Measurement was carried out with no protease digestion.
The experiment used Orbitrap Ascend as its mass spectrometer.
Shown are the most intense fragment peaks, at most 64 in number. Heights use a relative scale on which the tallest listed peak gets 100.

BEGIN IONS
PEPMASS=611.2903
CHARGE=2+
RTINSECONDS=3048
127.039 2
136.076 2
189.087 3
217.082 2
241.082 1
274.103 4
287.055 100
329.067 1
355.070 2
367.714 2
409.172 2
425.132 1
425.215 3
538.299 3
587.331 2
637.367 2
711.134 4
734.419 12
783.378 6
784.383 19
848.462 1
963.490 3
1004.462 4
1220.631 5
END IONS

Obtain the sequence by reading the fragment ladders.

Precursor neutral mass is 1220.566 Da (m/z 611.2903, charge state 2+).

y series, reading in from the C-terminus, initial value water plus a proton (19.018):
y? 425.215: +406.197 = a gap (residues unknown)
y? 538.299: +113.084 = L/I
y? 637.367: +99.068 = V
y? 734.419: +97.052 = P
y? 848.462: +114.043 = N
y? 963.490: +115.028 = D
Beyond the last y ion, up to the whole peptide (MH+): 258.08 = possibly E + E

Sequence with mass gaps: <gap 258.08>DNPVL<gap 406.197>. Mass does not tell L from I, so L stands for either.

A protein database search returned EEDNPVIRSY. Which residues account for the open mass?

258.08 Da is EE, whose residues add up to 258.085.
406.197 Da is RSY, whose residues add up to 406.196.
Its calculated mass is 1220.567 Da, and the precursor gives 1220.566.

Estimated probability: 0.99
Ions assigned: y3 425.215 | y4 538.299 | y5 637.367 | y6 734.419 | y6(2+) 367.714 | y7 848.462 | y8 963.490 | b2-H2O 241.082 | imm Y 136.076